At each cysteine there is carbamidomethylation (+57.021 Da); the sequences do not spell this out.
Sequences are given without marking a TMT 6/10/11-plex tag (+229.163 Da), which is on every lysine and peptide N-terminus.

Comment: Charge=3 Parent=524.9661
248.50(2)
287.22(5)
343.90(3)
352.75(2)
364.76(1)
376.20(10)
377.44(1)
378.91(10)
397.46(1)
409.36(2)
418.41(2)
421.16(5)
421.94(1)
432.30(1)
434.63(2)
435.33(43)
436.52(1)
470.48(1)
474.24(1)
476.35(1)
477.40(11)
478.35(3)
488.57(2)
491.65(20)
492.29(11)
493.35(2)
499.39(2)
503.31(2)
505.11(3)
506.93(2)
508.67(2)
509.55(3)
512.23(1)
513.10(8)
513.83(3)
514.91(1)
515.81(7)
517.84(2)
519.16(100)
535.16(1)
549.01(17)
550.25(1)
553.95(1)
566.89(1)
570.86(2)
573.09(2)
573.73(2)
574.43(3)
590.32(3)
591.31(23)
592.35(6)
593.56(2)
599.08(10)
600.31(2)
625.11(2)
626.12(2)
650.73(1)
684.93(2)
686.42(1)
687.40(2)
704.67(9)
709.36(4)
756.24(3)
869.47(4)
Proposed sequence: EHEMLLNTK
How sure: almost certain
Also possible: none found
Mods: only the fixed ones
Theoretical neutral mass: 1571.8747 Da
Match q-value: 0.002
Neutral mass: 1571.876 Da
Fragment matches: 376.20 y1, 378.91 b4 2+, 435.33 b5 2+, 477.40 y2, 478.35 y2 iso1, 491.65 b6 2+, 519.16 precursor-H2O 3+, 549.01 b7 2+, 591.31 y3, 592.35 y3 iso1, 599.08 y8-H2O 2+ or b8 2+, 625.11 b3, 704.67 y4, 756.24 b4, 869.47 b5

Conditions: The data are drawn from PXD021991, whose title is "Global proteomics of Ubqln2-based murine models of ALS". The study's record names Homo sapiens and Mus musculus. The sample: material: hippocampus; tmt channels: Ubqln2 knockout and wild type littermates mixed; method: TMT10-plex SPS-MS3, Orbitrap Fusion; fraction: 3. Proteins were cut into peptides with trypsin. MS/MS fragmentation: CID. The fragment scans are low resolution (about ±0.5 m/z).